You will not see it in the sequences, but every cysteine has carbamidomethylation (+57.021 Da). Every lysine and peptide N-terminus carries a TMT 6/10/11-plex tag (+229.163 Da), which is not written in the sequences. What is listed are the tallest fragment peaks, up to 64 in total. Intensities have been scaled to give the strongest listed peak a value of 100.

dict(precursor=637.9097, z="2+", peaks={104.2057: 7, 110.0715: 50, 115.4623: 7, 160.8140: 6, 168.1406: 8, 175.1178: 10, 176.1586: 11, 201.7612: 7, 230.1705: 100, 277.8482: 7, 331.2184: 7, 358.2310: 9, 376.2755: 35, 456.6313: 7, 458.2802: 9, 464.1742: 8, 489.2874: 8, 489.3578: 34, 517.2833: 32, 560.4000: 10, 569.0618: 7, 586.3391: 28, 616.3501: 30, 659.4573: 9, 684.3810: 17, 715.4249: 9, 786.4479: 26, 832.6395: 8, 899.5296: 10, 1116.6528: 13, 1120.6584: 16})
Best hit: TGEVVALK
Posterior probability: 99%
Other contenders: none
Modifications: only the fixed ones | Precursor mass error: +2.9 ppm | Matched intensity: 57% | Backbone bonds with an ion: 6 of 7 | Precursor neutral mass: 1273.805 Da
Peaks accounted for: 230.1705: whole tag; 331.2184: b1; 376.2755: y1; 489.2874: a3; 489.3578: y2; 517.2833: b3; 560.4000: y3; 616.3501: b4; 659.4573: y4; 715.4249: b5; 786.4479: b6; 899.5296: b7

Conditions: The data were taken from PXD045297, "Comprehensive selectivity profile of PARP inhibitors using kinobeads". Derived from Homo sapiens. Sample conditions: material: lysate mix of HEK293, K-562, HepG2 cells and placenta; method: kinobeads pull-down, TMT labelled. The protease here was trypsin.